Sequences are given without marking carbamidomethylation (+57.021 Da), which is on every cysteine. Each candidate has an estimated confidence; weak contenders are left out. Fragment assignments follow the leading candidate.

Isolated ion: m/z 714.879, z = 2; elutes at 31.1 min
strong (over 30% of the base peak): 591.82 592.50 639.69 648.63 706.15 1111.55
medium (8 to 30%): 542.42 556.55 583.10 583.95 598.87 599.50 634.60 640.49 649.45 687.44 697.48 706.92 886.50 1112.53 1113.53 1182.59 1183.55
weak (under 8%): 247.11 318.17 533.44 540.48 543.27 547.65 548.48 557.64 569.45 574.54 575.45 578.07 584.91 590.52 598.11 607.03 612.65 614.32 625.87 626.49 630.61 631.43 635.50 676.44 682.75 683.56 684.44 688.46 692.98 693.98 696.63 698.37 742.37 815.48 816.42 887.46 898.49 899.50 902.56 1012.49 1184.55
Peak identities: 247.11 -> y2 | 318.17 -> y3 | 687.44 -> y6 | 815.48 -> y7 | 886.50 -> y8 | 543.27 -> b5 | 614.32 -> b6 | 742.37 -> b7 | 898.49 -> b8 | 1012.49 -> b9 | 1111.55 -> b10 | 1182.59 -> b11 | 591.82 -> b11^2+ | 648.63 -> b12^2+ | 706.15 -> precursor-H2O^2+ | 688.46 -> y6 isotope | 816.42 -> y7 isotope | 887.46 -> y8 isotope | 899.50 -> b8 isotope | 1112.53 -> b10 isotope | 1183.55 -> b11 isotope
Match: SEVNLAQRNVALD
Confidence: 0.99
Molecular formula: C59H101N19O22; Cleavages seen: 8 of 12; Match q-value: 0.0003; Specificity: one end was not made by the enzyme

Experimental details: The sample: run type: standard; material: synthetic tryptic peptide pool. The mass spectrometer used was Orbitrap Fusion ETD, with CID as the fragmentation method. The fragment scans are low resolution (about ±0.5 m/z). The sample consists of synthetic peptides.